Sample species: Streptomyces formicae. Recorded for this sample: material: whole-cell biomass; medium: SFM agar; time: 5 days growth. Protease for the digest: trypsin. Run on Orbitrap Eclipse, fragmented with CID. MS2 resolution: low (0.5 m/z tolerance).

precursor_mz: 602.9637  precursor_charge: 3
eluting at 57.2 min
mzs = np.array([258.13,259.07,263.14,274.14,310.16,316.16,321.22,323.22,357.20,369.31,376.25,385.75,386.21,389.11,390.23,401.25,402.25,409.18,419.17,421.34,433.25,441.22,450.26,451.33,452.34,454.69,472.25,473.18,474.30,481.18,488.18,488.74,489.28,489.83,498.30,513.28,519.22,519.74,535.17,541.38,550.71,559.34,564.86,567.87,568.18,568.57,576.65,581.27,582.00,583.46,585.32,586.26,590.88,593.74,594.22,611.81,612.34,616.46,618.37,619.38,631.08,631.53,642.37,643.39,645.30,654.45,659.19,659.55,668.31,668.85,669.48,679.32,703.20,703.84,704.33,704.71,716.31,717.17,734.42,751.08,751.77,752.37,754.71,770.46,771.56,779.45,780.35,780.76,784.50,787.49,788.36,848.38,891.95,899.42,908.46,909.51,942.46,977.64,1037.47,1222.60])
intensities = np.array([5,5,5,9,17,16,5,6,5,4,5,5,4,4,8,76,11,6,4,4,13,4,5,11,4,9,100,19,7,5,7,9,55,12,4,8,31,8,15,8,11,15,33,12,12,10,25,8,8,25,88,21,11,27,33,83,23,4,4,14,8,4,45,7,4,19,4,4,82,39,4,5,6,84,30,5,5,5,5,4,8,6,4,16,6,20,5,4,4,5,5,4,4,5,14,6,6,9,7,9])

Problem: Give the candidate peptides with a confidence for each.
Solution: (tmtpro)-QWC(cam)EEQGIAPER
Confidence: 0.99

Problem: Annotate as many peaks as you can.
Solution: 310.16 b2(2+); 385.75 y7(2+); 401.25 y3; 402.25 y3+i; 433.25 b1; 450.26 y8(2+); 472.25 y4; 473.18 y4+i; 519.22 b5(2+); 583.46 b6(2+); 585.32 y5; 586.26 y5+i; 611.81 b7(2+); 619.38 b2; 642.37 y6; 643.39 y6+i; 668.31 b8(2+); 703.84 b9(2+); 770.46 y7; 771.56 y7+i; 779.45 b3; 780.35 b3+i; 899.42 y8; 908.46 b4; 909.51 b4+i; 1037.47 b5; 1222.60 b7

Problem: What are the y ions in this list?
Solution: y3, y4, y5, y6, y7 and y8.

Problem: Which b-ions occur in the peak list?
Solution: b1, b2, b3, b4, b5, b6, b7, b8 and b9.

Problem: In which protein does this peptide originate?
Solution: N-acylneuraminate cytidylyltransferase (KY5_4997, A0A291QF02), residues 363 to 374.

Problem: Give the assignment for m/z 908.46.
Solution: You are looking at b4 at m/z 908.46, which corresponds to the first 4 residues (QWCE), charge 1+.